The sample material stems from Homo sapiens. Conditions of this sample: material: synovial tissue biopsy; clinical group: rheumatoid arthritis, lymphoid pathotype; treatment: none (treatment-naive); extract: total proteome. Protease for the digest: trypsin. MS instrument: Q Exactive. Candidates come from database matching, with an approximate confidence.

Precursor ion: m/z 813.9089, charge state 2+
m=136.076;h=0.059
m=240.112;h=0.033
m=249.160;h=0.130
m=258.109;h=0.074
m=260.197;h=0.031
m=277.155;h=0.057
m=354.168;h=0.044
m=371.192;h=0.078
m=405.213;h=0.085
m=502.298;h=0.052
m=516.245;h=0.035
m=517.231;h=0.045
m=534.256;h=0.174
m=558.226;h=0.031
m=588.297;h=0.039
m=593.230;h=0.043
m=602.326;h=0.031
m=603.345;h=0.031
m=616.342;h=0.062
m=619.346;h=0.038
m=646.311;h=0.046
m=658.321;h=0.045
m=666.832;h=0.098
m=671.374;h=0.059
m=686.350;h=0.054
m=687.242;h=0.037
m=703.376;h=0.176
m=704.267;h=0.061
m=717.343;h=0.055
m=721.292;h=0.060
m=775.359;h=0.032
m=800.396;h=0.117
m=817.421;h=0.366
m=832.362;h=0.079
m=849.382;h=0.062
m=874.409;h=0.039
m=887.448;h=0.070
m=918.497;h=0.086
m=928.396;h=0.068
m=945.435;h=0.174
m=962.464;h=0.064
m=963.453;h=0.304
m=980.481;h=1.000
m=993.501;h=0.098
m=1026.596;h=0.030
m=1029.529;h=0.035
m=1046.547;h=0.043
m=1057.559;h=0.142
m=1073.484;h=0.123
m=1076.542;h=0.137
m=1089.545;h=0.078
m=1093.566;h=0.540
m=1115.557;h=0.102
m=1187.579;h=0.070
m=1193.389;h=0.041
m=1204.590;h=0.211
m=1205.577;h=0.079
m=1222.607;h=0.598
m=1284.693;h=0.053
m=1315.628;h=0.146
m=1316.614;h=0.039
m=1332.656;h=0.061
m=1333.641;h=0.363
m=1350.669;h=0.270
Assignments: 136.08 is imm(Y), 249.16 is a2, 258.11 is internal QE, 260.20 is y2, 277.16 is b2, 371.19 is internal LQE, 405.21 is b3, 502.30 is y4, 516.25 is b4-H2O, 517.23 is b4-NH3, 534.26 is b4, 616.34 is y5, 666.83 is y11-H2O²⁺, 686.35 is y6-NH3, 703.38 is y6, 800.40 is y7-NH3, 817.42 is y7, 962.46 is y8-H2O, 963.45 is y8-NH3, 980.48 is y8, 1076.54 is y9-NH3, 1093.57 is y9, 1204.59 is y10-H2O, 1205.58 is y10-NH3, 1222.61 is y10, 1332.66 is y11-H2O, 1333.64 is y11-NH3, 1350.67 is y11
Rank 1: YLQEIYNSNNQKI
Confidence: near certain
Not ruled out: -
Mods: none | Calculated monoisotopic mass: 1625.8049 Da | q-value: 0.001 | Source protein: Fibrinogen gamma chain (FGG, P02679) | Protein positions: 135-147 | Protein's organism: Homo sapiens | Peptide ends: one end was not made by the enzyme | Order not shown by the fragments: Y1-L2, N10-Q11, K12-I13